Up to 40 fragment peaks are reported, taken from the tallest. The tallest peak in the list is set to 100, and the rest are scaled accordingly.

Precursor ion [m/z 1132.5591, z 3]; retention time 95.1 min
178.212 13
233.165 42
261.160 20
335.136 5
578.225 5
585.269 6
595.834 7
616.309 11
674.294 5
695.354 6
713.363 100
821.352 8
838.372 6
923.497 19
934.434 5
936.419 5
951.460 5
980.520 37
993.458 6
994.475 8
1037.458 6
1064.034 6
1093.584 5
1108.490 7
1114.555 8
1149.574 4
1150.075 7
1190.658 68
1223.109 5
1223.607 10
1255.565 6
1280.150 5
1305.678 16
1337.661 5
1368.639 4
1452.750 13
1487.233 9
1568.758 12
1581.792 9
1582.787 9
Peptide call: FIYGNQDLFATSQSK[GG]EFDPLGPLPPGWEK, probability 90%
Modifications: a diglycine remnant of ubiquitin on K15
Explained intensity: 77%
Bond coverage: 12 of 28
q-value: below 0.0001
Measured neutral mass: 3394.655 Da
Identified fragments:
y6	713.363
y11	1190.658
a2	233.165
y9	980.520
b2	261.160
y8	923.497
y12	1305.678
y13	1452.750
y5	616.309
y21²⁺ isotope	1223.607
y14 isotope	1582.787
y14	1581.792
b7-NH3	821.352
y20²⁺ isotope	1150.075
y11²⁺	595.834
y6-H2O	695.354
b7	838.372
b8	951.460
b8-NH3	934.434
y21²⁺	1223.109
internal-YGN	335.136
y20²⁺	1149.574

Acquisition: Species sampled: Homo sapiens. Sample conditions: strain: HEK293T; material: cells; genotype: mysterin wild type overexpression; extract: K-ε-GG ubiquitin remnant peptide enrichment. The proteins were cleaved with trypsin. The mass spectrometer used was Orbitrap Fusion Lumos, with HCD as the fragmentation method.